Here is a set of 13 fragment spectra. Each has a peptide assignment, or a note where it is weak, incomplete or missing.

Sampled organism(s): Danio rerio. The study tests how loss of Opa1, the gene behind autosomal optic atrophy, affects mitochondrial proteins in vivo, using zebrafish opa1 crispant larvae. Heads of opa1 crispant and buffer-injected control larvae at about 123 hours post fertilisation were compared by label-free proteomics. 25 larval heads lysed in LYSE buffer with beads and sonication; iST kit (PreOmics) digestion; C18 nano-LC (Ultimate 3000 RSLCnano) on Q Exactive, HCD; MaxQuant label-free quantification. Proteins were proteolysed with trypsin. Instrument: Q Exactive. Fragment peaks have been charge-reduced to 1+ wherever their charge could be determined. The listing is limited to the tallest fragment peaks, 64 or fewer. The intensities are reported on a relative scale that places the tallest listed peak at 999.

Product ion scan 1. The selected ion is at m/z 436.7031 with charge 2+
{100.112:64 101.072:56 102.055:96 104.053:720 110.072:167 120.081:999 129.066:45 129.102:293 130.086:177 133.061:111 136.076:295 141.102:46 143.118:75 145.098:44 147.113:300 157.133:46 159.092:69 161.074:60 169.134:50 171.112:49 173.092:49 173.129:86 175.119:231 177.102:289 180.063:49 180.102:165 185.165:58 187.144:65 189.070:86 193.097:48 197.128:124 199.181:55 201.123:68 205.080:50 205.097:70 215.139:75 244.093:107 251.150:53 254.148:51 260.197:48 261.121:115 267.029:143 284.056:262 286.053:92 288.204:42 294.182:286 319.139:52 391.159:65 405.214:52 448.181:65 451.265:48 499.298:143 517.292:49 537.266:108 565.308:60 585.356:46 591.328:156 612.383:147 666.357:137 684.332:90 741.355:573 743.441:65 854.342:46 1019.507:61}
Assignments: {"y1": 147.113, "y2": 294.182, "y4": 537.266, "y5": 684.332, "y6": 741.355, "b2": 189.070, "y1-H2O": 129.102, "y1-NH3": 130.086, "y3-H2O": 405.214, "a2": 161.074, "int. GF-CO": 177.102, "int. GF": 205.097, "int. NE": 244.093, "int. GFN": 319.139, "int. FNE": 391.159, "int. GFNE": 448.181, "imm(E)": 102.055, "imm(M)": 104.053, "imm(F)": 120.081}
Candidates:
1) MGFNEFK (highly likely)
Mass error: +2.1 ppm
Share of listed intensity explained: 53%

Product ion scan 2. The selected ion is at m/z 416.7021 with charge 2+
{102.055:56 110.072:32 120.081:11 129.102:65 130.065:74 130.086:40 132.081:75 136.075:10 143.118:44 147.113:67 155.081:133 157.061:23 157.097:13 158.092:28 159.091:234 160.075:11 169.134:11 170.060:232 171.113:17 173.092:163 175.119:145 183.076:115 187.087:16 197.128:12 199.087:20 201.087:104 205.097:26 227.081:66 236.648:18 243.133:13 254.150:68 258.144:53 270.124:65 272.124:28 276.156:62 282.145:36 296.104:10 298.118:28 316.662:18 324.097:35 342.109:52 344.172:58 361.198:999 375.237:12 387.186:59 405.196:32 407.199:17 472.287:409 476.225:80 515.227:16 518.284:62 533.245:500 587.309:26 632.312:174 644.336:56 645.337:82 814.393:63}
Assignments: {"y1": 175.119, "y2": 361.198, "y3": 476.225, "y4": 533.245, "y5": 632.312, "y5++": 316.662, "b2": 201.087, "y1-NH3": 158.092, "y2-NH3": 344.172, "b2-H2O": 183.076, "b3-H2O": 282.145, "a1": 102.055, "a2": 173.092, "int. VG-CO": 129.102, "int. AV-CO": 143.118, "int. VG": 157.097, "int. AV": 171.113, "int. VGD": 272.124, "imm(W)": 159.091}
Candidates:
1) EAVGDWR (highly likely)
Mass error: +2.6 ppm
Share of listed intensity explained: 58%

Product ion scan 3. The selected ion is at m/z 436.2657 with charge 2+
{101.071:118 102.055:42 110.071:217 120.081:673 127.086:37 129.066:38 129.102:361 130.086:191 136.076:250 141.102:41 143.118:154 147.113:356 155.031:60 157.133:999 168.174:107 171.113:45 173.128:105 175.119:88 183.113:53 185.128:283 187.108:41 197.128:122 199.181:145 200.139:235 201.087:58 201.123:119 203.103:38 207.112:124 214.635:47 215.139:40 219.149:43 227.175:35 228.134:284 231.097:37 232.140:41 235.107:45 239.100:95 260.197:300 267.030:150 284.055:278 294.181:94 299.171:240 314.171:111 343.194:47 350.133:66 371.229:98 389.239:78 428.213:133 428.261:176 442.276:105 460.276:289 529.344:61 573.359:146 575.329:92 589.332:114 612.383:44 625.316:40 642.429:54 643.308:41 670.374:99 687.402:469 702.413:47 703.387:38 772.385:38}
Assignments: {"y1": 147.113, "y2": 260.197, "y3": 389.239, "y4": 460.276, "y5": 573.359, "y6": 687.402, "b2": 185.128, "b3": 299.171, "y1-H2O": 129.102, "y1-NH3": 130.086, "y3-H2O": 371.229, "y6-NH3": 670.374, "a2": 157.133, "int. IAE": 314.171, "int. NIAE": 428.213, "imm(E)": 102.055}
Candidates:
1) ALNIAELK (highly likely)
Mass error: -0.7 ppm
Share of listed intensity explained: 46%
Source protein: Transmembrane protein 214 (tmem214, F1QEL0)

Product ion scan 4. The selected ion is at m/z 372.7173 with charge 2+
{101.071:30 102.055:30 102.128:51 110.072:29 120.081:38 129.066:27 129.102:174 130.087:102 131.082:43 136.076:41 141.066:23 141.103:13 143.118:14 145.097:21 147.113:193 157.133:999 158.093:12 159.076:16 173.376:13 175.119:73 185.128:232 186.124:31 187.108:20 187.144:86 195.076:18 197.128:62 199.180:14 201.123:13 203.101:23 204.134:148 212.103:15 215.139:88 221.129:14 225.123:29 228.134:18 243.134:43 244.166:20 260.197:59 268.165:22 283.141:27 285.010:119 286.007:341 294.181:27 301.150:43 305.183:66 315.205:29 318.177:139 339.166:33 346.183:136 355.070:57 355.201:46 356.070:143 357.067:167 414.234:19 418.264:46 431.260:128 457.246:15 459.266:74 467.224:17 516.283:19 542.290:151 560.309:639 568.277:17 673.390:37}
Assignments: {"y1": 147.113, "y2": 204.134, "y3": 318.177, "y4": 431.260, "y6": 673.390, "b2": 185.128, "y1-H2O": 129.102, "y1-NH3": 130.087, "y2-H2O": 186.124, "y2-NH3": 187.108, "y3-NH3": 301.150, "y4-NH3": 414.234, "y5-H2O": 542.290, "a2": 157.133, "int. LE-CO": 215.139, "int. LE-H2O": 225.123, "int. LN": 228.134, "int. LE": 243.134, "imm(E)": 102.055}
Candidates:
1) ALELNGK (almost certain)
Mass error: +3.1 ppm
Share of listed intensity explained: 48%
Source protein: Nucleolin (ncl, F1R6L6)

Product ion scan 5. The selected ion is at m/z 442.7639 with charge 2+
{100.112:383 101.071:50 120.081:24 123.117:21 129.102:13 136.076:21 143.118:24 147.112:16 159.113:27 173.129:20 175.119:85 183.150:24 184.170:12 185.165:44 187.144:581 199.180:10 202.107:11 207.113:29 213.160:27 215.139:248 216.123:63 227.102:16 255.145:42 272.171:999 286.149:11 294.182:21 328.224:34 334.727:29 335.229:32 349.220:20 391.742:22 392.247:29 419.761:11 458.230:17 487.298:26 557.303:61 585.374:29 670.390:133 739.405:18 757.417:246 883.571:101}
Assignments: {"y1": 175.119, "y2": 272.171, "y4": 458.230, "y5": 557.303, "y6": 670.390, "b2": 215.139, "b3": 328.224, "y2-NH3": 255.145, "a2": 187.144, "int. LV-CO": 185.165, "int. LV": 213.160}
Candidates:
1) TLLVADPR (highly likely)
Mass error: +0.6 ppm
Share of listed intensity explained: 63%
Source protein: Small ribosomal subunit protein uS9 (rps16, Q1LWH1)

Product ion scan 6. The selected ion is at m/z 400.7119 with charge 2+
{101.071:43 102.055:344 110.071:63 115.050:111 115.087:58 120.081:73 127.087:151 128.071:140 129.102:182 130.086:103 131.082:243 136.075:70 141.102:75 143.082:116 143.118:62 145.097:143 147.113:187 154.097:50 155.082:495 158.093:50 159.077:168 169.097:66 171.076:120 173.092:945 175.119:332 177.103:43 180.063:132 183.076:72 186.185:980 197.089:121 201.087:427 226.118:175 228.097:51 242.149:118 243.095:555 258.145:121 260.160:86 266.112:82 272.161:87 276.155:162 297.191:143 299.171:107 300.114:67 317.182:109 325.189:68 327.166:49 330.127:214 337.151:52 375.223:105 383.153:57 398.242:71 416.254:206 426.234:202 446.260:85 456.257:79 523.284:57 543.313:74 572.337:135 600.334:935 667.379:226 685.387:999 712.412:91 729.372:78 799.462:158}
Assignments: {"y1": 147.113, "y2": 276.155, "y3": 375.223, "y4": 446.260, "y5": 543.313, "y5++": 272.161, "y6": 600.334, "y7": 729.372, "b2": 201.087, "y1-H2O": 129.102, "y1-NH3": 130.086, "y2-H2O": 258.145, "b2-H2O": 183.076, "b4-H2O": 337.151, "a2": 173.092, "int. GPA": 226.118, "int. GPAV": 325.189, "imm(E)": 102.055}
Candidates:
1) AEGPAVEK (almost certain)
Mass error: +2.1 ppm
Share of listed intensity explained: 35%
Source protein: Vitellogenin 2 (vtg2, Q1MTC4)

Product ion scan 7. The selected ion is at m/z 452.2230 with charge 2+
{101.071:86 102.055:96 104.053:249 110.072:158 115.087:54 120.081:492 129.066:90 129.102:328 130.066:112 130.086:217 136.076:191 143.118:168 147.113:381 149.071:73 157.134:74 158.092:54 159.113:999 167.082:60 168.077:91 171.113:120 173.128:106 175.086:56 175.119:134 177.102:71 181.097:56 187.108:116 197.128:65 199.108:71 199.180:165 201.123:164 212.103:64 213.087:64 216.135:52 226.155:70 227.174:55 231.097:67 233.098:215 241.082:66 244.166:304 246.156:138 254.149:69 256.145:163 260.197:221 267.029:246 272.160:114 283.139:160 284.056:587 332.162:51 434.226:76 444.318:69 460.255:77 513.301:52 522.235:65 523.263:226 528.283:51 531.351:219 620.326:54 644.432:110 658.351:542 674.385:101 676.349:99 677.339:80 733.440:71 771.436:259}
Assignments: nothing assigned
Candidates: not identified

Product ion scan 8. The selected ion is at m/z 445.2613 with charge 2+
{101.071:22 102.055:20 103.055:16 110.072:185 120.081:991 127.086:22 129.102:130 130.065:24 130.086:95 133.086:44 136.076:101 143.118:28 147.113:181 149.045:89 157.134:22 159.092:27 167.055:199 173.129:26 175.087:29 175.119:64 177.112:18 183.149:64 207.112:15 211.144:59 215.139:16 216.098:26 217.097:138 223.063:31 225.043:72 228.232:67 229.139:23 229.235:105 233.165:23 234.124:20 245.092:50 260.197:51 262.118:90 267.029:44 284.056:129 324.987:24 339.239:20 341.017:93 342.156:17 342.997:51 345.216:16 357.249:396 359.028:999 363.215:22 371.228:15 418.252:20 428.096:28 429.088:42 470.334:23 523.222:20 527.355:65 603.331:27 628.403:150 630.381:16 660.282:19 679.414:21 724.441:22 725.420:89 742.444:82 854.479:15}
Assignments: {"y1": 147.113, "y2": 260.197, "y3": 357.249, "y4": 470.334, "y5": 527.355, "y6": 628.403, "y7": 742.444, "b2": 262.118, "y1-H2O": 129.102, "y1-NH3": 130.086, "y3-H2O": 339.239, "y7-H2O": 724.441, "y7-NH3": 725.420, "y7-NH3++": 363.215, "b2-NH3": 245.092, "a2": 234.124, "int. LP-CO": 183.149, "int. LP": 211.144, "int. NT": 216.098, "imm(F)": 120.081}
Candidates:
1) FNTGLPLK (almost certain)
Mass error: +1.3 ppm
Share of listed intensity explained: 47%
Source protein: RPE-retinal G protein-coupled receptor (rgrb, Q6DH22)

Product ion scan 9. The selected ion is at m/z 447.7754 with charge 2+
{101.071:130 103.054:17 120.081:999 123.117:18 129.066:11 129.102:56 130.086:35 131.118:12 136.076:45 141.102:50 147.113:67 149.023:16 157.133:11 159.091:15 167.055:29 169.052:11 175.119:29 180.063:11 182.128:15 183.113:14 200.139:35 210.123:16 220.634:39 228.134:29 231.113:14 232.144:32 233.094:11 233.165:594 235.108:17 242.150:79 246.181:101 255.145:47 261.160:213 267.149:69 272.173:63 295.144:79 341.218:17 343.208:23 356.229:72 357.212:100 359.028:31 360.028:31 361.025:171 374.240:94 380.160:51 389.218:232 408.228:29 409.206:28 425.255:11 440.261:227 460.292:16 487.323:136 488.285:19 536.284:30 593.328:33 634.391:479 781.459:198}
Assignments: {"y1": 147.113, "y2": 246.181, "y3": 374.240, "y4": 487.323, "y5": 634.391, "y6": 781.459, "b2": 261.160, "b3": 408.228, "y1-H2O": 129.102, "y1-NH3": 130.086, "y3-H2O": 356.229, "y3-NH3": 357.212, "a2": 233.165, "int. QV-CO": 200.139, "int. QV": 228.134, "int. LQ": 242.150, "int. FF-CO": 267.149, "int. FF": 295.144, "int. LQV": 341.218, "int. FLQ": 389.218, "int. FLQV": 488.285, "int. FFLQ": 536.284, "imm(Q)": 101.071, "imm(F)": 120.081}
Candidates:
1) LFFLQVK (highly likely)
Mass error: -1.4 ppm
Share of listed intensity explained: 77%

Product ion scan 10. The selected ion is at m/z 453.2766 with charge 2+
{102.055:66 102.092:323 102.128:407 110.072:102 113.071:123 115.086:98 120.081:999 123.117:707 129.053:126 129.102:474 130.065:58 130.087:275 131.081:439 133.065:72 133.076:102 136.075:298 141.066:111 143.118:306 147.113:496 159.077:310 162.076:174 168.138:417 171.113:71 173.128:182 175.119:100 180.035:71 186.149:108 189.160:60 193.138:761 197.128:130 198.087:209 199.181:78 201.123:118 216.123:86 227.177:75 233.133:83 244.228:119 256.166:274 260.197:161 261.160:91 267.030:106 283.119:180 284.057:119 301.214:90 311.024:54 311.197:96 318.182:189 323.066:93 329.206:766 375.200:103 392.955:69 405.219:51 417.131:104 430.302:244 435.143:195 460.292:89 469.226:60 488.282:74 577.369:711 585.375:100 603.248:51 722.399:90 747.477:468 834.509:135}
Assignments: {"y1": 147.113, "y2": 260.197, "y4": 430.302, "y5": 577.369, "y7": 747.477, "y8": 834.509, "b2": 159.077, "y1-H2O": 129.102, "y1-NH3": 130.087, "b2-H2O": 141.066, "b3-H2O": 198.087, "a2": 131.081, "int. GIF": 318.182, "int. GIFG": 375.200, "imm(F)": 120.081}
Candidates:
1) ASGIFGLLK (highly likely)
Mass error: +0.5 ppm
Share of listed intensity explained: 39%
Source protein: Maestro heat-like repeat-containing protein family member 1 isoform X1 (mroh1, A0AC58HJS9)

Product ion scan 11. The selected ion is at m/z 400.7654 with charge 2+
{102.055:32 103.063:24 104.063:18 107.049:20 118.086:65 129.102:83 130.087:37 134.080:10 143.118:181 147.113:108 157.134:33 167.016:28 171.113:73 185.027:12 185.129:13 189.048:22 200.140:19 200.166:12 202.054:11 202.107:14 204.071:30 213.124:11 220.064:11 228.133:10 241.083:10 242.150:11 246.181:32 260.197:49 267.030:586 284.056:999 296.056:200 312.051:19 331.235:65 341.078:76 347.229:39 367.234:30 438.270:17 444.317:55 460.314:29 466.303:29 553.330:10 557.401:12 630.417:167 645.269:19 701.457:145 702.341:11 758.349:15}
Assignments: {"y1": 147.113, "y2": 246.181, "y3": 347.229, "y4": 460.314, "y6": 630.417, "y7": 701.457, "b2": 171.113, "b3": 228.133, "y1-H2O": 129.102, "y1-NH3": 130.087, "a2": 143.118, "a3": 200.140, "int. AGI": 242.150}
Candidates:
1) VAGILTVK (highly likely)
Mass error: -0.6 ppm
Share of listed intensity explained: 27%
Source protein: Aconitate hydratase, mitochondrial (aco2, Q6PEI6)

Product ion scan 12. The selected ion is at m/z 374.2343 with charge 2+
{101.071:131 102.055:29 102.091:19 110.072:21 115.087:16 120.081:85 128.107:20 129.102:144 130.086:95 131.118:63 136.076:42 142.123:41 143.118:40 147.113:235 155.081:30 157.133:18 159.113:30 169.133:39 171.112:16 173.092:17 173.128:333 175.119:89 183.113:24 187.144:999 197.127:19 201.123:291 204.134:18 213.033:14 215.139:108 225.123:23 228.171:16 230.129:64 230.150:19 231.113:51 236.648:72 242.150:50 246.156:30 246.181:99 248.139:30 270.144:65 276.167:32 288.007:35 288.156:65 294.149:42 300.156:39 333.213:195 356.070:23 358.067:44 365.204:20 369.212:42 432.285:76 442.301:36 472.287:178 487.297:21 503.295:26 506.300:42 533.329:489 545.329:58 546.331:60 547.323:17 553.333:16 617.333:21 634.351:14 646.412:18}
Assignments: {"y1": 147.113, "y2": 246.181, "y3": 333.213, "y4": 432.285, "y5": 533.329, "y6": 646.412, "b2": 215.139, "y1-H2O": 129.102, "y1-NH3": 130.086, "y2-H2O": 228.171, "b2-H2O": 197.127, "a2": 187.144, "int. TV-CO": 173.128, "int. TV-H2O": 183.113, "int. TV": 201.123, "int. TVS-H2O": 270.144, "int. TVS": 288.156}
Candidates:
1) TITVSVK (highly likely)
Mass error: +0.3 ppm
Share of listed intensity explained: 63%
Source protein: Titin isoform X1 (ttn.2, A0AC58GHF7)

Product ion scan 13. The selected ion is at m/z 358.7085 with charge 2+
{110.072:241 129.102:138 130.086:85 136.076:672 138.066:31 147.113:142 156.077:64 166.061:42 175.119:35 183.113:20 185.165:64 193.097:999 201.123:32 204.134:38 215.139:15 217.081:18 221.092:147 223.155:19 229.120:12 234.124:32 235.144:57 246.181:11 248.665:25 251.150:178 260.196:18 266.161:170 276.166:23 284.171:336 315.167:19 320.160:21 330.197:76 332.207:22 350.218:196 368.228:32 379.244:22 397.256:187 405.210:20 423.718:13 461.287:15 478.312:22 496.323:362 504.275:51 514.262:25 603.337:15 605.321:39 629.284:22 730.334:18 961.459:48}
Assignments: nothing assigned
Candidates: unknown